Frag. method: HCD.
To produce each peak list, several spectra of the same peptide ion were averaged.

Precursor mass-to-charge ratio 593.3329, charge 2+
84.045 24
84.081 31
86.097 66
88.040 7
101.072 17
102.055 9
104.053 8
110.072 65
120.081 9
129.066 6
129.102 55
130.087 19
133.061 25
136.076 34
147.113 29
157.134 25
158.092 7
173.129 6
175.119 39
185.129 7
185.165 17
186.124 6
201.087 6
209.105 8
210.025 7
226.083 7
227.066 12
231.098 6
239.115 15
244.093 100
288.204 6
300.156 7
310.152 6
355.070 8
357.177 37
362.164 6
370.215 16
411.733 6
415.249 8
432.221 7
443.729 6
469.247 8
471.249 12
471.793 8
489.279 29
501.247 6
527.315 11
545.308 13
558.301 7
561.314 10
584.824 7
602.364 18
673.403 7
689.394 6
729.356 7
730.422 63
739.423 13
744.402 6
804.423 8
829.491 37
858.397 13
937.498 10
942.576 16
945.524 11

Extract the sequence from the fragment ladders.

Precursor m/z = 593.3329, charge = 2+, neutral mass = 1184.651 Da.

The y ladder begins at 19.018 (water plus a proton) and is read from the C-terminus:
y1 175.119: +156.101 = R
y3 432.221: +257.102 = perhaps A + W, or E + Q (order unknown)
y4 545.308: +113.087 = L/I
y5 673.403: +128.095 = K
y6 730.422: +57.019 = G
y7 829.491: +99.069 = V
y8 942.576: +113.085 = L/I
MH+ - last y ion: 243.08 = perhaps D + Q, or E + N, or G + W (order unknown)

b series, reading in from the N-terminus, initial value a proton (1.007):
b2 244.093: +243.086 = perhaps D + Q, or E + N, or G + W (order unknown)
b3 357.177: +113.084 = L/I

From these steps alone: {243.086}LVGKL{257.102}R. Leu and Ile weigh the same, so both are written L.

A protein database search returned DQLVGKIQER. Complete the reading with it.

243.086 = DQ (calculated 243.086)
257.102 = QE (calculated 257.101)
Whole peptide: calculated 1184.651 Da, measured 1184.651.

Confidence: very strong
Fragment annotation:
- 175.119: y1 +R
- 432.221: y3 +QE
- 545.308: y4 +I
- 673.403: y5 +K
- 730.422: y6 +G
- 829.491: y7 +V
- 415.249: y7(2+)
- 942.576: y8 +L
- 471.793: y8(2+)
- 244.093: b2 +DQ
- 357.177: b3 +L
- 158.092: y1-NH3
- 226.083: b2-H2O
- 227.066: b2-NH3
- 88.040: a1
- 584.824: p-NH3(2+)
- 186.124: int(GK)
- 84.045: E-H2O immonium
- 84.081: K-NH3 immonium
- 86.097: L/I immonium
- 101.072: Q immonium
- 102.055: E immonium